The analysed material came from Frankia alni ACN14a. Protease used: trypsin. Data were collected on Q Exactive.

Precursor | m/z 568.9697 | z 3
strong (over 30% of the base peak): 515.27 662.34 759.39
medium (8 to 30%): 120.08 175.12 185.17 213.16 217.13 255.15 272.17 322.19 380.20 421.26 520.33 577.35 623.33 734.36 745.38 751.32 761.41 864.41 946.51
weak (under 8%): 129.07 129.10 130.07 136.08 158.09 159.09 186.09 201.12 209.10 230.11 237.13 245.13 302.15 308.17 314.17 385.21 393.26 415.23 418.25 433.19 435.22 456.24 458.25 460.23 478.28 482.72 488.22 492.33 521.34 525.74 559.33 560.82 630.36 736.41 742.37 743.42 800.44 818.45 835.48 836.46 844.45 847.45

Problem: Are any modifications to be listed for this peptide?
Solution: No reportable modification.

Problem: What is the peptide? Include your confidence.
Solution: VLAHVGPSGQPFGWPR, 0.99

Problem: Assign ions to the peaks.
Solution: 120.08 immonium F | 158.09 y1-NH3 | 159.09 immonium W | 175.12 y1 | 185.17 a2 | 186.09 int(GQ) | 209.10 int(AH) | 213.16 b2 | 217.13 int(PF-CO) | 237.13 int(HV) | 245.13 int(PF) | 255.15 y2-NH3 | 272.17 y2 | 302.15 int(PFG) | 308.17 int(AHV) | 322.19 int(LAH) | 380.20 y6²⁺ | 393.26 a4 | 421.26 b4 | 458.25 y3 | 492.33 a5 | 515.27 y4 | 520.33 b5 | 577.35 b6 | 662.34 y5 | 742.37 y6-NH3 | 743.42 b8-H2O | 759.39 y6 | 800.44 b9-H2O | 818.45 b9 | 946.51 b10

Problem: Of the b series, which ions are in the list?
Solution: b2, b4, b5, b6, b9 and b10.

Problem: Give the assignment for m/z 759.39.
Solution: m/z 759.39 corresponds to y6, i.e. the last 6 residues (PFGWPR), charge 1+.

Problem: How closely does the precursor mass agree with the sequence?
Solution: By calculation the m/z is 568.9705, which means an error of -1.4 ppm.

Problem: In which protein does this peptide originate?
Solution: 3-(3-hydroxy-phenyl)propionate hydroxylase, FAD/NAD(P)-binding (FRAAL3395, Q0RKB9), residues 85 to 100.